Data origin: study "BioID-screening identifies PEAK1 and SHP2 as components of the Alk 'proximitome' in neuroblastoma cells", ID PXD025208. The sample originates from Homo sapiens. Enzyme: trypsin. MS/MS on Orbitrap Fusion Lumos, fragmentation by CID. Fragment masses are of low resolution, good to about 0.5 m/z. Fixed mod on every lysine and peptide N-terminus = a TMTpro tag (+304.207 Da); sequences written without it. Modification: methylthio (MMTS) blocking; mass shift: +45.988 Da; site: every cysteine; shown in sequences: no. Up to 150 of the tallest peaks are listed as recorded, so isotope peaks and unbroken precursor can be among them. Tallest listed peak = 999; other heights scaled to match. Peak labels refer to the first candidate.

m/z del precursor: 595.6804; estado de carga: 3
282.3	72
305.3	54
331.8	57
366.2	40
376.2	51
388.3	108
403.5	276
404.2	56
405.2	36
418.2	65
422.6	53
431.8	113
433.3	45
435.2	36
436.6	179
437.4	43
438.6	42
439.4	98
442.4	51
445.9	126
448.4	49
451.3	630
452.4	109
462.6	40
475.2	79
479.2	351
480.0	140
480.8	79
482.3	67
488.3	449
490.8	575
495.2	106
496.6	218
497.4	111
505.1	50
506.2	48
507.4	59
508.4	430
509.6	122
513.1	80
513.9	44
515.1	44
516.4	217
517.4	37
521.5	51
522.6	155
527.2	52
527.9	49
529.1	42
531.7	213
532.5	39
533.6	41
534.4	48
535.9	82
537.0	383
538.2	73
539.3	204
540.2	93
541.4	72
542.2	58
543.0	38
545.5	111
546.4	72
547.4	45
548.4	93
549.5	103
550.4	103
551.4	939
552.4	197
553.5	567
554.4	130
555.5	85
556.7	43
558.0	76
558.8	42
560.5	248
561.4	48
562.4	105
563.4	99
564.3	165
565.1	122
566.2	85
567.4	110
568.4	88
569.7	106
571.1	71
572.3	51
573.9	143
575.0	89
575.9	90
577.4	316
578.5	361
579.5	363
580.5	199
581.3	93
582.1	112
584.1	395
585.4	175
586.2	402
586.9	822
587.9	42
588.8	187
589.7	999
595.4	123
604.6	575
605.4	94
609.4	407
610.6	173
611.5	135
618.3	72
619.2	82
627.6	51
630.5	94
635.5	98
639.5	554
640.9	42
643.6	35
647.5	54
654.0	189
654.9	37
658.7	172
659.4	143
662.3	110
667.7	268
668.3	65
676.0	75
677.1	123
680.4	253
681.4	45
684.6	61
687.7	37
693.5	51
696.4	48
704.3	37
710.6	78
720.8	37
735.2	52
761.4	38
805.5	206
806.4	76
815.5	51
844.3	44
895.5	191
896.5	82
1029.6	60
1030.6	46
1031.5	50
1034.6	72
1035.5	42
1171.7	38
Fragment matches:
589.7,prec-18^3
451.3,y1
553.5,y8^2 or b7^2
639.5,b9^2
508.4,y2
609.4,y3
680.4,b3 or y4
895.5,b5
588.8,b8^2
610.6,y3 13C
445.9,y6^2
452.4,y1 13C
439.4,b5-18^2
630.5,b9-18^2
896.5,b5 13C
433.3,y1-18
Top candidate: MIMTNPIATGK
Chance of being right: 0.99
Elemental formula: C66[13C]14H139N15[15N]4O21S2
Monoisotopic mass: 1784.0185 Da
Intensity explained: 23%
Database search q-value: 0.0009
Species: Homo sapiens